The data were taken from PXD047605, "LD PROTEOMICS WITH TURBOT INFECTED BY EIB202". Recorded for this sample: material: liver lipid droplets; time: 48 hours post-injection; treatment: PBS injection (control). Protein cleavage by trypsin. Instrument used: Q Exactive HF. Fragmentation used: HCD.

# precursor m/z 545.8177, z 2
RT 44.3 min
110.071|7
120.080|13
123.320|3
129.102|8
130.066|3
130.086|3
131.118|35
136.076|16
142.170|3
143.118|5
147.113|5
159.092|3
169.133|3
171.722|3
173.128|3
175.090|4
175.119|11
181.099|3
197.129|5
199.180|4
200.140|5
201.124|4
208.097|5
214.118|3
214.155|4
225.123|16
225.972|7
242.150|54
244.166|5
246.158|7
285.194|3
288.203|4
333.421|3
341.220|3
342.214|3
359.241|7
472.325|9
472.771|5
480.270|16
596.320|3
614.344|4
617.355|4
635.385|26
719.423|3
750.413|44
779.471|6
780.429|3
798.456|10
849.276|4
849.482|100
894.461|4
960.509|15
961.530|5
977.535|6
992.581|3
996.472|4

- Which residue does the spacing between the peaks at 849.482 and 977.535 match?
  It works out to 128.053, which fits glutamine (Q) (residue mass 128.059).

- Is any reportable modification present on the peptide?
  No, nothing to report.

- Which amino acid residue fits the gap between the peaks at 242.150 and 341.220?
  Peak-to-peak difference 99.070; matches valine (V), residue mass 99.068.

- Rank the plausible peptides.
  LQVDYLIAR
Certainty: very strong, 99%

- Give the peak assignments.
  - 849.482: y7
- 242.150: b2
- 750.413: y6
- 635.385: y5
- 225.123: b2-NH3
- 136.076: immonium Y
- 480.270: y8-H2O 2+
- 960.509: y8-NH3
- 175.119: y1
- 472.325: y4
- 246.158: y2
- 359.241: y3
- 977.535: y8
- 214.155: a2
- 341.220: b3
- 342.214: y3-NH3